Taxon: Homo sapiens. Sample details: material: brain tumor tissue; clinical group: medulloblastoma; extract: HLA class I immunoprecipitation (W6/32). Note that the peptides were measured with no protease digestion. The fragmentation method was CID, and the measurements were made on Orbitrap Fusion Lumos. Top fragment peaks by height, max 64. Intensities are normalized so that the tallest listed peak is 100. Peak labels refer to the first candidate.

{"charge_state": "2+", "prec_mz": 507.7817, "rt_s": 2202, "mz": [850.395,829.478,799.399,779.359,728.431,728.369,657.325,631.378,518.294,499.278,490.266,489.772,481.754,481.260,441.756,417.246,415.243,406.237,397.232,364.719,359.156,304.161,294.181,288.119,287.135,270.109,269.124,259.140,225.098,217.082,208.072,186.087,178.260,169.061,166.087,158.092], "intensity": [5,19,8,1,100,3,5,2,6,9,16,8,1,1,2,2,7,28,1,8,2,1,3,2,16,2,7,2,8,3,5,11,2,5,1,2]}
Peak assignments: 304.16 [y2 +ER], 417.25 [y3 +I], 518.29 [y4 +T], 631.38 [y5 +L], 728.43 [y6 +P], 364.72 [y6^2], 829.48 [y7 +T], 415.24 [y7^2], 186.09 [b2 +NA], 287.14 [b3 +T], 406.24 [y7-18^2], 441.76 [y8-18^2], 169.06 [b2-17], 269.12 [b3-18], 270.11 [b3-17], 158.09 [a2], 259.14 [a3]
Top candidate: NATPLTIER
ID confidence: 0.99
Other candidates: none close
Modifications: none
Elemental formula: C43H75N13O15
Monoisotopic mass: 1013.5506 Da
Precursor error: -1.7 ppm
Explained intensity: 72%
Cleavages seen: 6 of 8
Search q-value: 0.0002
Further peaks fit a co-eluting peptide: SEAAYKEAF (2+), giving 166.09 [y1], 217.08 [b2], 288.12 [b3], 359.16 [b4], 657.33 [y5], 779.36 [b7], 799.40 [y7], 850.40 [b8]